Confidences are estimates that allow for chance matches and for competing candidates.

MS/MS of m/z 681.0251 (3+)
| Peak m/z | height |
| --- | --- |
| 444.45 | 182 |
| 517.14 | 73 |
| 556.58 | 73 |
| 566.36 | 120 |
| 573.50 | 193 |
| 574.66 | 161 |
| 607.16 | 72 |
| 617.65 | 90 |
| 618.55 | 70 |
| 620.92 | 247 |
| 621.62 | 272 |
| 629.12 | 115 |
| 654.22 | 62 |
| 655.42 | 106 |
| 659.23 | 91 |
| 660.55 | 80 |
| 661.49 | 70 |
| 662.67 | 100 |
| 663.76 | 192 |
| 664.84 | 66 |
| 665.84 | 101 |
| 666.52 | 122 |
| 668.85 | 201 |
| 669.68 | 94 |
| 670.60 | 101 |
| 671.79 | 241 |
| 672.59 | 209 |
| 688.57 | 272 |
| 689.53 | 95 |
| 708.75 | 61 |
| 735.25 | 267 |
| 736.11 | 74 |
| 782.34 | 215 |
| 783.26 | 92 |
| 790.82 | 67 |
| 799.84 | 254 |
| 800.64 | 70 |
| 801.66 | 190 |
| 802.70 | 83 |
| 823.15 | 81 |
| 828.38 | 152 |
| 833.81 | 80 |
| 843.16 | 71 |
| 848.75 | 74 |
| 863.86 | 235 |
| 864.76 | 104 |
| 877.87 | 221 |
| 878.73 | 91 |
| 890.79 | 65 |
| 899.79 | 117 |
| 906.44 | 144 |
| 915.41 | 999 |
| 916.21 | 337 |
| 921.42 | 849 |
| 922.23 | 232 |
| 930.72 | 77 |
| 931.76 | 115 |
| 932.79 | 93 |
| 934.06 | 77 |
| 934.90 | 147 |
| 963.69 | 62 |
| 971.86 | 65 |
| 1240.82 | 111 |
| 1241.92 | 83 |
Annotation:
444.45	y(4)
573.50	y(5) +E
688.57	y(6) +D
801.66	y(7) +L
930.72	y(8) +E
708.75	y(13)(2+)
833.81	y(15)(2+) +IH
915.41	y(16)(2+) +Y
971.86	y(17)(2+) +L
1240.82	b(11)
620.92	b(11)(2+)
735.25	b(13)(2+) +LD
799.84	b(14)(2+) +E
828.38	b(15)(2+) +G
877.87	b(16)(2+) +V
934.06	b(17)(2+) +L
689.53	y(6) M+1
802.70	y(7) M+1
1241.92	b(11) M+1
Top candidate: VLYIHPTSEAELDEGVLR
Conf.: very strong
Monoisotopic mass: 2040.0528 Da; Mass error: +0.3 ppm; Matched intensity: 37%; Bond coverage: 12 of 17; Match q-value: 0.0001

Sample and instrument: Taxonomy: Selaginella moellendorffii. Sample details: run type: fraction series; material: green tissue; extract: native protein extract, size exclusion chromatography; fraction: SEC fraction 20. The peptides come from proteins digested with trypsin. Measured on Orbitrap Fusion Lumos. Fragment masses are of low resolution, good to about 0.5 m/z.